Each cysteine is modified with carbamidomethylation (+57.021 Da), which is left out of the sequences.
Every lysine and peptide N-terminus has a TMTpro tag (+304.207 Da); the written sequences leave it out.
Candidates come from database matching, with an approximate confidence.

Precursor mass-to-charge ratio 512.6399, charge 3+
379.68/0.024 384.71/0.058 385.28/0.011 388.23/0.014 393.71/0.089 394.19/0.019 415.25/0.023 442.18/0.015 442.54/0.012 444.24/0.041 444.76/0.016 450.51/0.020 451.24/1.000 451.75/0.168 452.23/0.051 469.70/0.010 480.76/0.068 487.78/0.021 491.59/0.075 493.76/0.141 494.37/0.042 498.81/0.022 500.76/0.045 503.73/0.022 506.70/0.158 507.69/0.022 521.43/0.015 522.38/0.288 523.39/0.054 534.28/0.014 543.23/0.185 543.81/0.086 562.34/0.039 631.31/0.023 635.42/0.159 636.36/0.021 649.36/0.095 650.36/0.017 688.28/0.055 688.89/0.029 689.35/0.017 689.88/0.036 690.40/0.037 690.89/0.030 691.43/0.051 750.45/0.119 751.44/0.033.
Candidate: GTVSHDLAK (99%)
Mods: only the fixed ones
Elemental formula: C55[13C]14H116N14[15N]4O20
Monoisotopic mass: 1534.8964 Da
Bond coverage: 6 of 8
Protein match: Putative arginine/ornithine binding protein (KY5_5402c, A0A291QF40)
Protein positions: 192-200
Neutral mass: 1534.898 Da
Order not fixed by the main ion series: G1-V3
Fragment annotation: y1 or b6(2+) at 451.24; y2 at 522.38; b8(2+) at 543.23; y3 at 635.42; precursor-18(3+) at 506.70; y4 at 750.45; b4 at 649.36; b5(2+) at 393.71; y2+i at 523.39; y5(2+) at 444.24; b3 at 562.34; y4+i at 751.44; b4-18 at 631.31; y3+i at 636.36; y6(2+) at 487.78; b4+i at 650.36

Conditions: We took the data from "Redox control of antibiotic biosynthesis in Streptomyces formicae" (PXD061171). Biological source: Streptomyces formicae. Conditions of this sample: material: whole-cell biomass; medium: SFM agar; time: 5 days growth. The digestion used trypsin. Spectra were acquired by CID fragmentation; the instrument was Orbitrap Eclipse. Fragments were measured at unit resolution, so match them within 0.5 m/z.